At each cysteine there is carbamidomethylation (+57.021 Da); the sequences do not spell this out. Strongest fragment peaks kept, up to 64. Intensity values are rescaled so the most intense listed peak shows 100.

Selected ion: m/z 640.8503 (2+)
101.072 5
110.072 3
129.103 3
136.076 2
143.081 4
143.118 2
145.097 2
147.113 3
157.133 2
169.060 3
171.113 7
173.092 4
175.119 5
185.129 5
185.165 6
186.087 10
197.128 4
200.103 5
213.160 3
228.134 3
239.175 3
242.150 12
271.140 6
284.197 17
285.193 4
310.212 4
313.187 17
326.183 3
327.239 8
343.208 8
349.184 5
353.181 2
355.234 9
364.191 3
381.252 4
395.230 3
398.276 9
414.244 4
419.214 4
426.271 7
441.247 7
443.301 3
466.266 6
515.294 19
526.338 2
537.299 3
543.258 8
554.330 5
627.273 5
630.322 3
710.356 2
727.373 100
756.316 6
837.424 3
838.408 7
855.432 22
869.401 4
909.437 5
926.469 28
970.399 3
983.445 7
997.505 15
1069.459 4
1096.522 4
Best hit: LGLAAQPDTAPAR
P(correct): 99%
Alternatives: n/a
Mods: none
Chemical formula: C55H93N17O18
Calculated mass: 1279.6884 Da
Precursor mass error: -1.9 ppm
Share of listed intensity explained: 74%
Bond coverage: 10 of 12
Order not shown by the fragments: L1-G2, P11-A12
Peaks accounted for:
y7	727.37
y9	926.47
y8	855.43
y5	515.29
internal GLAA	313.19
b3	284.20
y10	997.51
internal GLA	242.15
a5	398.28
b4	355.23
y3	343.21
a4	327.24
y8-NH3	838.41
b5	426.27
b2	171.11
internal AAQ	271.14
y1	175.12
b6	554.33
internal LA	185.13
y9-NH3	909.44
imm. Q	101.07
internal AQ	200.10
internal AA	143.08
y4	414.24
internal TA	173.09
y8-H2O++	419.21
y7++	364.19
y3-NH3	326.18
y6	630.32
y8-H2O	837.42
b6-NH3	537.30
a6	526.34
a2	143.12
internal LA-CO	157.13
internal TA-CO	145.10

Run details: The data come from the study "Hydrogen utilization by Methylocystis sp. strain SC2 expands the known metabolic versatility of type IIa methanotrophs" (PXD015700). The sample derives from Methylocystis hydrogenophila. Recorded for this sample: strain: SC2; material: cells. Protease for the digest: trypsin. Which instrument? Q Exactive.